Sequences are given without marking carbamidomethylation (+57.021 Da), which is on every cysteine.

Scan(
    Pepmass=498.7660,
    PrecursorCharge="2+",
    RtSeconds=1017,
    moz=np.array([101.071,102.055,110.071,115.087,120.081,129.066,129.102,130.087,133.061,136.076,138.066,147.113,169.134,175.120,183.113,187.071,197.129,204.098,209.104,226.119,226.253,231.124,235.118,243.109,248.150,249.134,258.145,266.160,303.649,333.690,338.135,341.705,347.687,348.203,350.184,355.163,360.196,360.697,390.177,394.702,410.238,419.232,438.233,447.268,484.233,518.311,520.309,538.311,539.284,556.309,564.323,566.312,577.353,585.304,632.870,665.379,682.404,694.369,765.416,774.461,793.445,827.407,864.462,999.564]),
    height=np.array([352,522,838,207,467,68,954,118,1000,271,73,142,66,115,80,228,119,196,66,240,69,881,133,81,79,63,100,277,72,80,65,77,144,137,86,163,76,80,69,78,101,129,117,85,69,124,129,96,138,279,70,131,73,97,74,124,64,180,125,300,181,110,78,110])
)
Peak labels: y1 (133.061) | y2 (204.098) | b2 (197.129) | b4 (447.268) | b5 (518.311) | b6 (665.379) | b7 (793.445) | b8 (864.462) | y2-17 (187.071) | a2 (169.134) | int. PLH (348.203) | int. HAFQ (484.233) | int. PLHAF (566.312) | int. PLHAFQ (694.369) | imm Q (101.071) | imm H (110.071) | imm F (120.081)
ID: VPLHAFQAN, confident, 99%
Modified residues: none
Molecular formula: C46H69N13O12
Monoisotopic mass: 995.5189 Da
Neutral mass: 995.517 Da
Termini: one end was not made by the enzyme

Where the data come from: The peptides come from proteins digested with trypsin. The measurements were made on Orbitrap Exploris 480.